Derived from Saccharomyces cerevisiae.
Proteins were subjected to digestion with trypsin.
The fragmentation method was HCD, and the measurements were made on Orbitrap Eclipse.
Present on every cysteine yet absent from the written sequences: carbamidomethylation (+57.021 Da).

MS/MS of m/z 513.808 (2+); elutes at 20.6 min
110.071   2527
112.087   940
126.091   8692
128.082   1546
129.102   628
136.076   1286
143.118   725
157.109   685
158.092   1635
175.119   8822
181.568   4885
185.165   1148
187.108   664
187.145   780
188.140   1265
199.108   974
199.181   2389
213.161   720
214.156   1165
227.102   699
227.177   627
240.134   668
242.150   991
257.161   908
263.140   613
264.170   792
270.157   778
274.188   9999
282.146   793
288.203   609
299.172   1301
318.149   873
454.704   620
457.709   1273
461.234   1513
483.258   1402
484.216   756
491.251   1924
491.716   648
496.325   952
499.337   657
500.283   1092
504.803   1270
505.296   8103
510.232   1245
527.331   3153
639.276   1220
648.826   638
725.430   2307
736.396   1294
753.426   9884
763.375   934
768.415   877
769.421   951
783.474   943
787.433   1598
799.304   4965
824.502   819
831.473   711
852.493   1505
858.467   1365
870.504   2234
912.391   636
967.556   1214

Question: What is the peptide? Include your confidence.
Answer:
  RSLK(ac)PEVR | almost certain, 99%

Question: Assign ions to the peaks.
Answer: 112.087 Imm-R-NH3; 126.091 Imm-K(ac)-NH3; 143.118 Imm-K(ac); 157.109 y1-H2O; 158.092 y1-NH3; 175.119 y1; 199.108 internal PE-CO; 227.102 internal PE; 257.161 y2-NH3; 264.170 b4++; 274.188 y2; 483.258 y4-NH3; 499.337 a4; 500.283 y4; 504.803 precursor-H2O++; 505.296 precursor-NH3++; 527.331 b4; 725.430 a6; 736.396 b6-NH3; 753.426 b6; 783.474 y6; 824.502 a7; 852.493 b7; 870.504 y7

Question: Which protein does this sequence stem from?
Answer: Large ribosomal subunit protein eL24A (RPL24A, P04449), residues 94 to 101 (other genes whose proteins hold it: 1).

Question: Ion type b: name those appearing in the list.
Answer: b4, b6 and b7.

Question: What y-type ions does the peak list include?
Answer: y1, y2, y4, y6 and y7.